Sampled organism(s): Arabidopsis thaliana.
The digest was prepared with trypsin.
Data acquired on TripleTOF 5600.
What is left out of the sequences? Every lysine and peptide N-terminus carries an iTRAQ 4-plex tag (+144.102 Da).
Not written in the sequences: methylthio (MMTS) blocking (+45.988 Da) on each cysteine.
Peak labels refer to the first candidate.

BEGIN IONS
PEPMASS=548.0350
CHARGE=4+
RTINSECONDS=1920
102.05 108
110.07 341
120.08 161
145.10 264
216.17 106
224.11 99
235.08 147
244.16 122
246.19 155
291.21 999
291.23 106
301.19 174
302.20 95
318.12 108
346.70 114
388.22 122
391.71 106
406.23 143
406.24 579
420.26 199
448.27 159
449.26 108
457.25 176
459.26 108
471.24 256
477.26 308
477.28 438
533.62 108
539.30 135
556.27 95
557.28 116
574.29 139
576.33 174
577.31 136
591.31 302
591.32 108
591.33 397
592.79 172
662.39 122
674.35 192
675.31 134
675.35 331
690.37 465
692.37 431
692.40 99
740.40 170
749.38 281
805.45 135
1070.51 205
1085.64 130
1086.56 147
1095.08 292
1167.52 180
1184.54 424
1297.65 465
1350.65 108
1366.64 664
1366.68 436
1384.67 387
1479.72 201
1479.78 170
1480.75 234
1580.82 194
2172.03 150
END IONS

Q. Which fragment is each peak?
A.
imm. F: 120.08
y1+: 291.21
b2+: 301.19
y2+: 406.24
b3+: 448.27
y3-H2O+: 459.26
b7++: 471.24
y3+: 477.28
y4-NH3+: 574.29
b4+: 576.33
y4+: 591.32
b9++: 592.79
y5-H2O+: 674.35
y5-NH3+: 675.35
b5+: 690.37
y5+: 692.37
b12++: 749.38
y6+: 805.45
b8+: 1070.51
b9-NH3+: 1167.52
b9+: 1184.54
b10+: 1297.65
b11-H2O+: 1366.68
b11+: 1384.67
b12-H2O+: 1479.72
b12-NH3+: 1480.75
b13-H2O+: 1580.82

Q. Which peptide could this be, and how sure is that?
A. VGFQNHNENLSITNADK 0.99

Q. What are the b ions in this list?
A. b2, b3, b4, b5, b7, b8, b9, b10, b11 and b12.

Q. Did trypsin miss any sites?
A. There are none.